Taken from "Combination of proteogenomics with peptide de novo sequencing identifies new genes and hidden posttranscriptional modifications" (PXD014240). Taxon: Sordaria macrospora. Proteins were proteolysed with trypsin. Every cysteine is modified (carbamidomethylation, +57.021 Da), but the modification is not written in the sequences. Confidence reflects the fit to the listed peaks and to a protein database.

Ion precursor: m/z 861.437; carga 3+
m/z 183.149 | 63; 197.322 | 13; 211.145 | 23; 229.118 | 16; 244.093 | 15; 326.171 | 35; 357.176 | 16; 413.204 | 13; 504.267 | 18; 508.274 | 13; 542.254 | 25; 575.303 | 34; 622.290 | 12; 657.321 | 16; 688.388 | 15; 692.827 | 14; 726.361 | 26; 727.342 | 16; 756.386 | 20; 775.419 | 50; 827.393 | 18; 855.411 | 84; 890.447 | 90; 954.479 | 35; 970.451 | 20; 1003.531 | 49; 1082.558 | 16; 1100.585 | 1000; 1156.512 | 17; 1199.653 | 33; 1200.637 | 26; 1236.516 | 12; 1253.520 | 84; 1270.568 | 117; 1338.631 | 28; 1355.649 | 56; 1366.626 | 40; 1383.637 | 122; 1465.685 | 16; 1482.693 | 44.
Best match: LDQGQGQKDEGNLVPIDSLAEEVK
Probability: 99%
Monoisotopic mass: 2581.2871 Da
Bond coverage: 15 of 23
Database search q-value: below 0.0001
Protein match: Histidine--tRNA ligase, mitochondrial (SMACR_05873, A0A8S8ZJA7)
Position in protein: 511-534
Precursor neutral mass: 2581.289 Da
Peaks accounted for:
504.267 y4
575.303 y5
688.388 y6
775.419 y7
890.447 y8
1003.531 y9
1100.585 y10
1199.653 y11
229.118 b2
357.176 b3
542.254 b5
727.342 b7
970.451 b9
1156.512 b11
1270.568 b12
1383.637 b13
1366.626 b13-NH3
1465.685 b14-NH3
1355.649 a13
183.149 internal PI-CO
211.145 internal PI
244.093 internal DQ
326.171 internal PID
413.204 internal PIDS